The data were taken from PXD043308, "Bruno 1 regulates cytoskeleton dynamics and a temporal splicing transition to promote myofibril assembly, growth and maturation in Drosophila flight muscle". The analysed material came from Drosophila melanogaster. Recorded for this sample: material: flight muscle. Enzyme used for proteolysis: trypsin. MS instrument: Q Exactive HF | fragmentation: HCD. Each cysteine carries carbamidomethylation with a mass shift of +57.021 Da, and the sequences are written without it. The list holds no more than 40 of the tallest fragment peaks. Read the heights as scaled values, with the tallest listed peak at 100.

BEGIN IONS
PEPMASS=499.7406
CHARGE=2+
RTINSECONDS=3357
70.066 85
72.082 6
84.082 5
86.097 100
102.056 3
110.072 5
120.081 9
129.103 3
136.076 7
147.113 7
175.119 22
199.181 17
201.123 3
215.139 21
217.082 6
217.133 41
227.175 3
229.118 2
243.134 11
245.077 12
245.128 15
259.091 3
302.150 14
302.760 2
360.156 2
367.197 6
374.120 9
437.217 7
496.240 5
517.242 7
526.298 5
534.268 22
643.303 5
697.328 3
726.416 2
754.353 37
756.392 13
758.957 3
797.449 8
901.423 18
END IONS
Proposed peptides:
1) PFGYPFDR [very high]
Formula: C49H63N11O12
Monoisotopic mass: 997.4658 Da
Intensity explained: 52%
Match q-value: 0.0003
Measured neutral mass: 997.467 Da
Order taken from the database: F6-D7
Annotated peaks: {"175.119": "y1", "437.217": "y3", "534.268": "y4", "697.328": "y5", "754.353": "y6", "901.423": "y7", "245.128": "b2", "302.150": "b3", "517.242": "y4-NH3", "217.133": "a2", "360.156": "internal PFD", "70.066": "immonium P", "120.081": "immonium F", "136.076": "immonium Y"}